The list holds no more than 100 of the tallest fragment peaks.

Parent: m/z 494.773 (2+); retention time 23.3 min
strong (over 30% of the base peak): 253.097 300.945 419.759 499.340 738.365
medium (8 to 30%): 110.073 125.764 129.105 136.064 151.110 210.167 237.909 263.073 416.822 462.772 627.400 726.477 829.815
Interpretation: DM(+15.99)VQPVKR
Probability: 0.90
Runners-up: none close
Formula: C41H73N13O13S
Bonds covered: 3 of 7
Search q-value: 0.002
Protein's organism: Brochothrix thermosphacta
Neutral mass: 987.531 Da
Stretches of unproven order: D1-M2, P5-R8
Assignments:
499.340,y4
627.400,y5
263.073,b2

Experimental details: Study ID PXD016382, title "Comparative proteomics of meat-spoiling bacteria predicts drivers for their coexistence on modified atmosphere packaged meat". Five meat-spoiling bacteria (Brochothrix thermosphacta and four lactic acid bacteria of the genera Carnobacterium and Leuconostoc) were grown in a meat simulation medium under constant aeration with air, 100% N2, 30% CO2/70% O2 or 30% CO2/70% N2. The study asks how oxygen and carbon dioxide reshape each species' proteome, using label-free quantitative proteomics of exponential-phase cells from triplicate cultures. The sample: material: bacterial cells; medium: meat simulation medium; time: exponential growth phase. Proteins were subjected to digestion with trypsin. Instrument: Q Exactive HF-X, HCD.